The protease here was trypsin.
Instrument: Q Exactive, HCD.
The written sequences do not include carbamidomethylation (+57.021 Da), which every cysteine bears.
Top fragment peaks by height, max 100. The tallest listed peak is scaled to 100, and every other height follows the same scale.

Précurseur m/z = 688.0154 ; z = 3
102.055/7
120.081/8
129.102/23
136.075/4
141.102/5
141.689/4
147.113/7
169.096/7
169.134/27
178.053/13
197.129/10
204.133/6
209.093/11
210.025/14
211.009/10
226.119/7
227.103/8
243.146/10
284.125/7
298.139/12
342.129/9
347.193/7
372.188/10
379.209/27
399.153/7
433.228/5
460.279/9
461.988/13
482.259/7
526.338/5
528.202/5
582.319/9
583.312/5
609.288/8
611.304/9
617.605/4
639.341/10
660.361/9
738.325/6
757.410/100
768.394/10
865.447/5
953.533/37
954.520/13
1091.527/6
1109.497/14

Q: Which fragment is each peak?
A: y_1+ at 147.11 | y_3+ at 347.19 | y_4+ at 460.28 | y_6+ at 660.36 | y_7+ at 757.41 | y_7++ at 379.21 | y_9+ at 953.53 | b_2+ at 243.15 | b_3+ at 372.19 | b_5+ at 582.32 | b_6+ at 639.34 | b_8+ at 865.45 | b_8++ at 433.23 | b_10+ at 1109.50 | y_1-H2O+ at 129.10 | b_2-NH3+ at 226.12 | int(PA-CO) at 141.10 | int(PA) at 169.10 | int(PV-CO) at 169.13 | int(PV) at 197.13 | int(EP-H2O) at 209.09 | int(EP) at 227.10 | int(GPE) at 284.13 | int(PAE) at 298.14 | int(PED) at 342.13 | int(GPED) at 399.15 | int(PAELA) at 482.26 | int(PLGPED) at 609.29 | int(PAELAE) at 611.30 | Imm-E at 102.06

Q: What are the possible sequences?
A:
1. NKEPLGPEDEPVPAELAEK | 0.99

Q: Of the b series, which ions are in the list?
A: b2, b3, b5, b6, b8 and b10.

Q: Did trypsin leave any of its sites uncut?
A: 1 in total, after K2.

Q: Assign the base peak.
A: Identity of m/z 757.410: y_7+ - the last 7 residues (PAELAEK), charge 1+.

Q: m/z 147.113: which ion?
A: Peak at m/z 147.113, assigned y_1+: the last residue (K), charge 1+.